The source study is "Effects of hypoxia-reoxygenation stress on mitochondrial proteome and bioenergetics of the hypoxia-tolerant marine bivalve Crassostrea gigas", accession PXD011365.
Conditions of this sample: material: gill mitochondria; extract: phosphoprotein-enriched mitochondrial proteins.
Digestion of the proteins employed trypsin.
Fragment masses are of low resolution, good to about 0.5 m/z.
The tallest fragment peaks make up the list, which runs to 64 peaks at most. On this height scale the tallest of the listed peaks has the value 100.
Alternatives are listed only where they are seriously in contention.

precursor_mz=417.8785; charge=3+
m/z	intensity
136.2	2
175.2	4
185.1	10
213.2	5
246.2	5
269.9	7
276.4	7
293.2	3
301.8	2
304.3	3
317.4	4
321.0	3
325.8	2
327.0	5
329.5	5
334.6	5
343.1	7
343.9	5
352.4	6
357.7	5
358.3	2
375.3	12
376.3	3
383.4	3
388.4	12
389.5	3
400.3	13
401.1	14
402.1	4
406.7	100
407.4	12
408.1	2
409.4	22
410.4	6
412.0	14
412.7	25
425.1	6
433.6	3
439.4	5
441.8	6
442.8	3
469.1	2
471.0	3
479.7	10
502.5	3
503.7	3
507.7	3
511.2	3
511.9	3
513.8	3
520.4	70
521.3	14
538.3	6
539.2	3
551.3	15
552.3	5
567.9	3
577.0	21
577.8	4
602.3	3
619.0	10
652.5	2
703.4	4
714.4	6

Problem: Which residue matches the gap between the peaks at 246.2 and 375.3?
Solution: The match is glutamate (E): gap 129.1, residue mass 129.0.

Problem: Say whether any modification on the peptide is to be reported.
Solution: None to report.

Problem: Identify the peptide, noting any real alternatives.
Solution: VIKEDEYEAR
Certainty: firm, 99%

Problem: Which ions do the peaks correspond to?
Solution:
ion	m/z
y1	175.2
y2	246.2
y3	375.3
y4	538.3
y8²⁺	520.4
y9²⁺	577.0
b2	213.2
b6	714.4
a2	185.1
precursor-H2O³⁺	412.0
immonium Y	136.2
y3+i	376.3

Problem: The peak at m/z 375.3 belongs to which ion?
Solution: That peak, m/z 375.3, is y3: the last 3 residues (EAR), charge 1+.

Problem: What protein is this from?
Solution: Tyrosine-protein kinase (CGI_10014574, K1Q9U0), residues 402 to 411; number of other genes with the same peptide: 2.

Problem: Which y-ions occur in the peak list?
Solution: y1, y2, y3, y4, y8 and y9.